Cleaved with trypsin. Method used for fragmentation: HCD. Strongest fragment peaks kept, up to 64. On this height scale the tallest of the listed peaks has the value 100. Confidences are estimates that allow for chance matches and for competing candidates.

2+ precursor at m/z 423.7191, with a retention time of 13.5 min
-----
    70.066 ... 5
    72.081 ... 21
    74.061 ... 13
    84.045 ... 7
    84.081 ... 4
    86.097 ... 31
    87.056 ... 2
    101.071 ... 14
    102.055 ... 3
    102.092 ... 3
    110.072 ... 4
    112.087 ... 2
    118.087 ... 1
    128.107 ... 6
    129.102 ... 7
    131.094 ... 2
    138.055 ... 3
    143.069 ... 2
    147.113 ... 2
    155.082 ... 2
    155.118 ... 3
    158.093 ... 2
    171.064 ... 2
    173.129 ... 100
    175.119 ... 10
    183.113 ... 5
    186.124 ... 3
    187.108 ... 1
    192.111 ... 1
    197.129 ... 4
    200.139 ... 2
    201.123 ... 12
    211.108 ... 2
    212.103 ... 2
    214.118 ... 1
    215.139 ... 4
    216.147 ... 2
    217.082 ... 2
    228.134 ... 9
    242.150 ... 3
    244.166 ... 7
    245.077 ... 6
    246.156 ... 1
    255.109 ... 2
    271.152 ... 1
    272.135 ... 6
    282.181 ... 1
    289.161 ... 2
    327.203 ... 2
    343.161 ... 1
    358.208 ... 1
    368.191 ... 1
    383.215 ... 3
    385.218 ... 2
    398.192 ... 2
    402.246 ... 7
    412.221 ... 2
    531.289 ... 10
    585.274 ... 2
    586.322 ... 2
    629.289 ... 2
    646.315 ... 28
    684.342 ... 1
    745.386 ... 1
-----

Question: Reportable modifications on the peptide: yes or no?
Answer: No modifications to list.

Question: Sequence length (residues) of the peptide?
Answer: Length: 7 residues.

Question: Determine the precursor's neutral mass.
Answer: 845.424 Da, the result of (m/z minus 1.00728) times 2.

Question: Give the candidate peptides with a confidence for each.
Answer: TVDELNR (0.99)

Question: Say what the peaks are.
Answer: 72.081 (imm V) | 74.061 (a1) | 84.045 (imm E-H2O) | 86.097 (imm L/I) | 87.056 (imm N) | 102.055 (imm E) | 112.087 (imm R-NH3) | 158.093 (y1-NH3) | 173.129 (a2) | 175.119 (y1) | 183.113 (b2-H2O) | 200.139 (LN-CO internal) | 201.123 (b2) | 217.082 (DE-CO internal) | 228.134 (LN internal) | 245.077 (DE internal) | 271.152 (y2-H2O) | 272.135 (y2-NH3) | 289.161 (y2) | 385.218 (y3-NH3) | 402.246 (y3) | 531.289 (y4) | 629.289 (y5-NH3) | 646.315 (y5) | 745.386 (y6)